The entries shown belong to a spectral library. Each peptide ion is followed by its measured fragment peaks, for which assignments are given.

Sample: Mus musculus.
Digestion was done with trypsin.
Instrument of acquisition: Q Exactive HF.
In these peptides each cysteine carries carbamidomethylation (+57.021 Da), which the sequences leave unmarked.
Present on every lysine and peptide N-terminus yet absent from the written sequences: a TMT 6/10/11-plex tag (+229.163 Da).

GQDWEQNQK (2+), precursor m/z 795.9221
171.077;10
173.150;7
175.119;22
176.160;9
188.160;8
230.171;100 "whole tag"
262.152;29
287.192;20 "b1"
289.208;8
317.203;8
376.276;26 "y1"
387.257;7 "a2"
406.266;16
415.252;7 "b2"
434.261;38
445.298;11
463.309;7
504.336;7 "y2"
530.278;44 "b3"
543.272;8
604.332;10
617.302;33
618.379;7 "y3"
716.358;7 "b4"
726.351;7
746.438;7 "y4"
787.409;8 "precursor-NH3++"
806.390;31
818.414;7
845.402;13 "b5"
863.412;40
915.465;8
948.502;13
972.489;9
973.472;8
976.499;7
1061.561;7 "y6"
1085.536;25
1087.501;7 "b7"
1433.697;7
Reliability: almost certain

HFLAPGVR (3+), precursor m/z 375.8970
103.055;3
110.072;4 "H immonium"
112.087;4 "R-NH3 immonium"
115.087;4
116.071;5
120.081;100 "F immonium"
142.098;3
155.082;16 "internal-PG"
157.098;4 "internal-GV"
158.093;11 "y1-NH3"
170.121;14
173.150;5
175.119;27 "y1"
176.160;8
184.119;7 "b1++"
214.635;9 "y4++"
226.119;3 "internal-APG"
226.155;3
230.171;48 "whole tag"
233.165;3
243.655;4
254.150;7 "internal-PGV"
257.161;3 "y2-NH3"
257.653;3 "b2++"
271.176;3
300.197;5
314.182;5 "y3-NH3"
331.209;16 "y3"
331.254;3
339.234;21 "a1"
366.227;3
367.230;94 "b1"
411.236;16 "y4-NH3"
428.262;40 "y4"
481.289;3
486.303;12 "a2"
499.299;13 "y5"
514.299;35 "b2"
612.382;3 "y6"
627.383;5 "b3"
Reliability: almost certain

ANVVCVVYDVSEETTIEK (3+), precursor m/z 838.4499
102.056;13 "E immonium"
110.072;18
120.081;24
133.043;18 "C(cam) immonium"
136.076;48 "Y immonium"
175.119;12
185.092;12
217.082;14 "internal-SE"
227.103;19
230.171;97 "whole tag"
279.098;14 "internal-YD"
341.708;25
376.276;93 "y1"
378.167;13 "internal-VYD"
387.212;19
391.242;21
400.276;15
415.251;19 "b2"
436.748;11
486.325;17 "a3"
489.361;20
499.345;32
505.319;100 "y2"
514.319;54 "b3"
613.388;73 "b4"
618.404;35 "y3"
682.412;43
709.482;24
719.453;23 "y4"
741.450;20
745.424;11 "a5"
773.420;88 "b5"
781.479;11
808.554;13
820.500;19 "y5"
844.495;12 "a6"
872.487;83 "b6"
937.597;18
971.557;46 "b7"
1249.646;22 "b9"
Reliability: almost certain

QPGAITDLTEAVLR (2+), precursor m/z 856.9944
110.072;18
120.081;11
136.076;10
155.082;7 "internal-PG"
158.093;7 "y1-NH3"
173.150;10
175.119;36 "y1"
176.160;15
186.153;6
188.160;10
226.119;15 "internal-PGA"
230.171;100 "whole tag"
247.197;18
271.177;7 "y2-NH3"
288.204;5 "y2"
311.208;7
315.260;7
330.234;60 "a1"
339.203;5 "internal-PGAI"
343.255;12
358.229;63 "b1"
361.184;16
376.276;8
458.310;20 "y4"
512.303;5 "b3"
529.335;7
555.278;9 "internal-PGAITD"
583.342;12 "b4"
600.373;5
602.374;5
696.427;8 "b5"
744.406;18
801.485;39 "y7"
848.481;5 "precursor-NH3++"
912.500;13 "b7"
1017.562;10 "y9"
1258.700;7 "y12"
1355.757;50 "y13"
1555.856;12
1558.852;9
Reliability: almost certain